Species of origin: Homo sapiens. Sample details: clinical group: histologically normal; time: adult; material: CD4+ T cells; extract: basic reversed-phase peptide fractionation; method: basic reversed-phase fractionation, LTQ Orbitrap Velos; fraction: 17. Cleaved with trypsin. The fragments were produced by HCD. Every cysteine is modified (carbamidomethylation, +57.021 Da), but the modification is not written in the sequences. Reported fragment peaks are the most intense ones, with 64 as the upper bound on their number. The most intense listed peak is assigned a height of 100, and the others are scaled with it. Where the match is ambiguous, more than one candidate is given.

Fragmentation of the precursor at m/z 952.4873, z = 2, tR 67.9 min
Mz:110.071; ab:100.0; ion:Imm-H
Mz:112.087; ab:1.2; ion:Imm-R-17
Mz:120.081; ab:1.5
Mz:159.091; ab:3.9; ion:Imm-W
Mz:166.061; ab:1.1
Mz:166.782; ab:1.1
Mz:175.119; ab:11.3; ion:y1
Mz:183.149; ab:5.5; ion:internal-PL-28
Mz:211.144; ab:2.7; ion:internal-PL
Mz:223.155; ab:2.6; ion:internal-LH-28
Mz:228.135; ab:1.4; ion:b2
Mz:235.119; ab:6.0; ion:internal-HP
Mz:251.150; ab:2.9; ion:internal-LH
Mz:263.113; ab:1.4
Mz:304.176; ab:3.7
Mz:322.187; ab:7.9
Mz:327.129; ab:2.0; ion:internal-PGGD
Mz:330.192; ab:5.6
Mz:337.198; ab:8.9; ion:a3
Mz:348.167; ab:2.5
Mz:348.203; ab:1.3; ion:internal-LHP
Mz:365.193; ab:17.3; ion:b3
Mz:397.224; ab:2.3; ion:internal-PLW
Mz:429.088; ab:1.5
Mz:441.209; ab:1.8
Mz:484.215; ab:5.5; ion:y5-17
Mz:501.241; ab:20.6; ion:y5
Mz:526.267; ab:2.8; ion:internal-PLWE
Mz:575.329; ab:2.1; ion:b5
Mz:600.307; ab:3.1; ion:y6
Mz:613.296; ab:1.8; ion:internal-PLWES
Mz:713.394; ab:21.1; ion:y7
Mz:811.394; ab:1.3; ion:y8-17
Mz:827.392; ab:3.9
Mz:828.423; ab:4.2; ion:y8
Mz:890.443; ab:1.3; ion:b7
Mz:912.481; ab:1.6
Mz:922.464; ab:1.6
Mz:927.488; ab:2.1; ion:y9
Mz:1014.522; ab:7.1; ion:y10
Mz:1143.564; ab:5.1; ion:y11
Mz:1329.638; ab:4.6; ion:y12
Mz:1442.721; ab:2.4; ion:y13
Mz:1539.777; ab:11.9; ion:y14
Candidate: [Carbamyl]-ALHPLWESVDLVPGGDR
Estimated confidence: 99%
Modifications: carbamylation on the N-terminus
Formula: C85H130N24O26
Calculated monoisotopic mass: 1902.9588 Da
Mass error: +0.6 ppm
Bonds covered: 12 of 16
Protein's organism: Homo sapiens
Precursor neutral mass: 1902.960 Da